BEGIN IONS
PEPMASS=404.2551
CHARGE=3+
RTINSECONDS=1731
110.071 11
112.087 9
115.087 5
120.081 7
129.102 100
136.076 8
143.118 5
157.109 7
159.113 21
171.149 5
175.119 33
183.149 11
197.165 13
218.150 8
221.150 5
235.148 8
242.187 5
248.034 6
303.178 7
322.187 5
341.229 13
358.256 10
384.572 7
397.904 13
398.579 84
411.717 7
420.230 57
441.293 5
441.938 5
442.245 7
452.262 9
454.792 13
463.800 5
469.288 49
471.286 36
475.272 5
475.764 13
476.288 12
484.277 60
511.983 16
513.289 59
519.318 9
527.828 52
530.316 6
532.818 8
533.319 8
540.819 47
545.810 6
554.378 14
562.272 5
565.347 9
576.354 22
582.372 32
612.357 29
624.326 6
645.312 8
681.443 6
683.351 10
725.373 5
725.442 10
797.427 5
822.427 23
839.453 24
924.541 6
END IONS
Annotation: 175.12 is y1, 303.18 is y2, 530.32 is y4, 471.29 is y8^2, 527.83 is y9^2, 341.23 is b3, 469.29 is b4, 235.15 is b4^2, 582.37 is b5, 681.44 is b6, 454.79 is b8^2, 157.11 is y1-18, 513.29 is y4-17, 612.36 is y5-17, 725.44 is y6-17, 924.54 is y8-17, 519.32 is y9-17^2, 452.26 is b4-17, 565.35 is b5-17, 441.29 is a4, 554.38 is a5, 398.58 is precursor-17^3, 112.09 is R-17 immonium
Match: RIAQLVARQR (secure, 99%)
Modified residues: none; Error: +1.4 ppm; Intensity explained: 45%; Protein: Tudor domain-containing protein 7 (TDRD7, Q8NHU6); Position in protein: 82-91; Precursor neutral mass: 1209.743 Da

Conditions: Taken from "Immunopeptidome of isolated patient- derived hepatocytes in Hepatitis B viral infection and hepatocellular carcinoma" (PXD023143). The sample was prepared from Homo sapiens. Sample details: extract: HLA-I bound peptides (immunoprecipitation). No enzymatic digestion preceded the measurement of these peptides. Instrument: Orbitrap Fusion Lumos, HCD.